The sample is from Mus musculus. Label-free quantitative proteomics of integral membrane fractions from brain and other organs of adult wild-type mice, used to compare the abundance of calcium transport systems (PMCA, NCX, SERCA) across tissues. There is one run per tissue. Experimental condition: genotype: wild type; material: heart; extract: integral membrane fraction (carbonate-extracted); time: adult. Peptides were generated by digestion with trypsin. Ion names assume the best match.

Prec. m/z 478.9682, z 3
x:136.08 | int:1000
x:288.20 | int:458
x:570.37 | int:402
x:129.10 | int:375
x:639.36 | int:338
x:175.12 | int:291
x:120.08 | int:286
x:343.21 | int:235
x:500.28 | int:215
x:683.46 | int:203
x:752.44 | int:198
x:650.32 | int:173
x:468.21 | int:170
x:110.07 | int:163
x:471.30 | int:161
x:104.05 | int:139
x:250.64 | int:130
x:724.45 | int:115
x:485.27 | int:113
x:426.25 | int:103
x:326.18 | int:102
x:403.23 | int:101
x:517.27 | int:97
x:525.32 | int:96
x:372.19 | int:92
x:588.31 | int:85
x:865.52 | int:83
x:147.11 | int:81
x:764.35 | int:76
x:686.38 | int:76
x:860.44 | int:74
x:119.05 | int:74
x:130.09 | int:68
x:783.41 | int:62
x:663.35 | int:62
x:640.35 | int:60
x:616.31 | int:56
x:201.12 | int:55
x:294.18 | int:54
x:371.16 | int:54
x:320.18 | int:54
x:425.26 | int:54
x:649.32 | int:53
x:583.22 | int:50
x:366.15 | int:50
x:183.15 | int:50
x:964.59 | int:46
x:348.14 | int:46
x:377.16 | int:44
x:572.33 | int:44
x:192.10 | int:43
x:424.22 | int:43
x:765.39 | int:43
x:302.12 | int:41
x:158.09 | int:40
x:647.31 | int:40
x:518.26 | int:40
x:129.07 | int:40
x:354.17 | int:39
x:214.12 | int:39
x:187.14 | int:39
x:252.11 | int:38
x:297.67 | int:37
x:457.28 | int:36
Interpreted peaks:
y1	175.12
y3	343.21
y4	471.30
y5	570.37
y6	683.46
b3	426.25
b4	525.32
b5	639.36
b5++	320.18
b6	752.44
b7	865.52
b8	964.59
y1-NH3	158.09
y3-NH3	326.18
a6	724.45
Candidate: [Formyl]-RLQVNILVKPAR
Confidence: 0.60
Lower-ranked matches: other 0.40
Precursor neutral mass: 1433.883 Da